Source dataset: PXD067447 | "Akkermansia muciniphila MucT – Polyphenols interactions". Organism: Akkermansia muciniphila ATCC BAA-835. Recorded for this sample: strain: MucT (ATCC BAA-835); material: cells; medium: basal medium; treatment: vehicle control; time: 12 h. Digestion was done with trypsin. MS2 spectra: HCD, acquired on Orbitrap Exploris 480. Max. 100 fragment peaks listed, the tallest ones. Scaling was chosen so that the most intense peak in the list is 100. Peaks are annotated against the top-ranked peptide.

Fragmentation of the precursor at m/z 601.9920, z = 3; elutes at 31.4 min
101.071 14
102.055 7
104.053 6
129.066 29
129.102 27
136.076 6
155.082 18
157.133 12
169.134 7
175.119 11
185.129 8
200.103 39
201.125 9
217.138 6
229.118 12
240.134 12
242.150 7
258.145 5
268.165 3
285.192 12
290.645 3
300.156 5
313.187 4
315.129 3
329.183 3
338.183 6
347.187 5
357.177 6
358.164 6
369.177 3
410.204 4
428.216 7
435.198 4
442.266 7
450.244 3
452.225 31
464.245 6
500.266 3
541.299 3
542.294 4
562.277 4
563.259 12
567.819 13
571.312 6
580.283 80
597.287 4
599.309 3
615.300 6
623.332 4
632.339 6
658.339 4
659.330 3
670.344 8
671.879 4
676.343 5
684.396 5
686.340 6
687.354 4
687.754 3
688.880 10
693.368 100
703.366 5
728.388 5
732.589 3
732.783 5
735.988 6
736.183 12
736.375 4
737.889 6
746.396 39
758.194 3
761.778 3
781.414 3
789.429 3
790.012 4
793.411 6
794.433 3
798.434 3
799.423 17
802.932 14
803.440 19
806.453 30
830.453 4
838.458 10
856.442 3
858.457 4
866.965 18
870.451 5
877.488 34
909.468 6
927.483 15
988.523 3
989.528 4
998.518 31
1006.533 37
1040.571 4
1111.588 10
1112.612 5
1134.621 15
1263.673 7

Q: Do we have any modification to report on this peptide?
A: No, none to report.

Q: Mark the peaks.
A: [(175.119, "y1 +R"), (338.183, "y2 +Y"), (452.225, "y3 +N"), (580.283, "y4 +Q"), (290.645, "y4 2+"), (693.368, "y5 +L"), (347.187, "y5 2+"), (806.453, "y6 +I"), (877.488, "y7 +A"), (1006.533, "y8 +E"), (1134.621, "y9 +K"), (567.819, "y9 2+"), (1263.673, "y10 +E"), (632.339, "y10 2+"), (688.880, "y11 2+ +L"), (746.396, "y12 2+ +D"), (802.932, "y13 2+ +L"), (838.458, "y14 2+ +A"), (866.965, "y15 2+ +G"), (129.066, "b2 +AG"), (200.103, "b3 +A"), (313.187, "b4 +L"), (428.216, "b5 +D"), (541.299, "b6 +L"), (670.344, "b7 +E"), (798.434, "b8 +K"), (927.483, "b9 +E"), (464.245, "b9 2+"), (998.518, "b10 +A"), (1111.588, "b11 +I"), (435.198, "y3-NH3"), (562.277, "y4-H2O"), (563.259, "y4-NH3"), (676.343, "y5-NH3"), (789.429, "y6-NH3"), (988.523, "y8-H2O"), (623.332, "y10-H2O 2+"), (737.889, "y12-NH3 2+"), (858.457, "y15-NH3 2+"), (410.204, "b5-H2O"), (781.414, "b8-NH3"), (909.468, "b9-H2O"), (101.071, "a2"), (285.192, "a4"), (157.133, "int AL-CO"), (185.129, "int AL"), (201.125, "int LD-CO"), (229.118, "int LD"), (240.134, "int EK-H2O"), (242.150, "int LQ"), (258.145, "int EK"), (300.156, "int ALD"), (329.183, "int KEA"), (357.177, "int GALD"), (358.164, "int DLE"), (442.266, "int KEAI"), (102.055, "E immonium"), (136.076, "Y immonium"), (803.440, "y13 2+ isotope"), (989.528, "y8-H2O isotope")]

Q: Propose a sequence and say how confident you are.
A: AGALDLEKEAILQNYR, 99%

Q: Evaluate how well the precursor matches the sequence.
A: Against the calculated m/z of 601.9915, the error is +0.8 ppm.

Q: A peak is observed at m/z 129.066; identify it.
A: The identity of the m/z 129.066 peak is b2: the first 2 residues (AG), charge 1+.

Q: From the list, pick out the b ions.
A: b2, b3, b4, b5, b6, b7, b8, b9, b10 and b11.

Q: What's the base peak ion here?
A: The ion observed at m/z 693.368 is y5. It represents the last 5 residues (LQNYR), charge 1+.